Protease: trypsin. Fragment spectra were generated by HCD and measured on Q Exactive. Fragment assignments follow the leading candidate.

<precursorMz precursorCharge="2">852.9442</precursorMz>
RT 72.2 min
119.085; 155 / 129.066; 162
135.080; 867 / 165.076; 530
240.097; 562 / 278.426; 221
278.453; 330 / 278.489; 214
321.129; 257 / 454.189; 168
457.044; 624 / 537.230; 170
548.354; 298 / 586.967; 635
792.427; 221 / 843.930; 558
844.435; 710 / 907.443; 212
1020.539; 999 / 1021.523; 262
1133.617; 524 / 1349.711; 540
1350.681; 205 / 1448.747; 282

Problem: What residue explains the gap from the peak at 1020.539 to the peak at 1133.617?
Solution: With a residue mass of 113.084, leucine or isoleucine (L/I) matches the gap of 113.078.

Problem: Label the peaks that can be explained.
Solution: y4 at 548.35, y6 +ED at 792.43, y7 +D at 907.44, y8 +L at 1020.54, y9 +I at 1133.62, y11 +DT at 1349.71, y12 +V at 1448.75, b2-NH3 at 240.10, b4-NH3 at 454.19, parent-H2O 2+ at 843.93, parent-NH3 2+ at 844.44

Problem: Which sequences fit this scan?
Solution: QQVDTILDEDFLLR (0.99)

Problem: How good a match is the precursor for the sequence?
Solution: Computed m/z 852.9438, giving +0.5 ppm error.

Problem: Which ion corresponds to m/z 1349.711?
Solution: Ion: y11. m/z: 1349.711. Corresponds to the last 11 residues (DTILDEDFLLR), charge 1+.